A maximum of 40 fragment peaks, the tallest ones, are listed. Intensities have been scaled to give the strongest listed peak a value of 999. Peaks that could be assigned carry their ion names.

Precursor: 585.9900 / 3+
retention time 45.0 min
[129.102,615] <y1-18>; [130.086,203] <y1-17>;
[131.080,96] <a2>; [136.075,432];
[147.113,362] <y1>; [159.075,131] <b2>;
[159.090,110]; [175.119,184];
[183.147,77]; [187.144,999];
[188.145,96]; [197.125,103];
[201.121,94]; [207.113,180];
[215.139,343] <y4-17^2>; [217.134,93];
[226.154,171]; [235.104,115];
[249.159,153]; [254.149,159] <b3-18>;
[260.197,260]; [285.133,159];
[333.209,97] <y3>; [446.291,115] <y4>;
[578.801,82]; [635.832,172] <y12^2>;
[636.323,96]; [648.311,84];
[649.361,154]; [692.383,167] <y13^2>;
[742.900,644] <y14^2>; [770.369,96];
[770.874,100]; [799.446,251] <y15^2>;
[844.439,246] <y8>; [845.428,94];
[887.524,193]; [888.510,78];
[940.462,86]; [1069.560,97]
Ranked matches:
  GTITLNSPKPADDISVK (near certain, 99%)
Elemental formula: C76H130N20O27 | Precursor error: +3.8 ppm | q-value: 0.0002 | From protein: Nodal modulator 1 (100118729, A0A7M7H8G7) | Taxon: Nasonia vitripennis

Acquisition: The sample originates from Nasonia vitripennis. The sample was digested using trypsin. What were the spectra measured on? Q Exactive HF.